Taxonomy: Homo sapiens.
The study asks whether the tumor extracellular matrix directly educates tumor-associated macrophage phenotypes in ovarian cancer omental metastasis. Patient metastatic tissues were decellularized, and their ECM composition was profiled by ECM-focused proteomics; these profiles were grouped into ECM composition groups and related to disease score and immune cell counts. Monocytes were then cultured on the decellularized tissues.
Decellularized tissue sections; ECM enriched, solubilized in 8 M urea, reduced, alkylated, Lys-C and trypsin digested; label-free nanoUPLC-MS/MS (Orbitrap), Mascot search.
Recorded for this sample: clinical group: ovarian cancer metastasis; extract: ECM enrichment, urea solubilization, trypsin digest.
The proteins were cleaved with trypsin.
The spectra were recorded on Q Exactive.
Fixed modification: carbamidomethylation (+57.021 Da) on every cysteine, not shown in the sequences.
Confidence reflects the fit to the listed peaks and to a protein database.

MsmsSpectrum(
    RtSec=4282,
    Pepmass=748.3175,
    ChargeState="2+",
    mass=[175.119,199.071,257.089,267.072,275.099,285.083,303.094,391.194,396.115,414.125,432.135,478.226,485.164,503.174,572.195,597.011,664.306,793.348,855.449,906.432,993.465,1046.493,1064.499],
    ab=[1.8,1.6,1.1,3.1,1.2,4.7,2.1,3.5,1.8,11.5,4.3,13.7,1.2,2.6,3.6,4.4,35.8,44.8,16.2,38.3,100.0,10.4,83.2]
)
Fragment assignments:
y1 +R	175.12
y3 +SE	391.19
y4 +S	478.23
y5 +W	664.31
y6 +E	793.35
y7 +L	906.43
y8 +S	993.47
y9 +A	1064.50
b3 +(carb)-DGS	303.09
b4 +E	432.14
b5 +A	503.17
y9-H2O	1046.49
b3-H2O	285.08
b4-H2O	414.13
b5-H2O	485.16
b6-H2O	572.20
a3	275.10
Candidate: (carb)-DGSEASLEWSSER
Assignment confidence: likely, 80%
Runners-up: n/a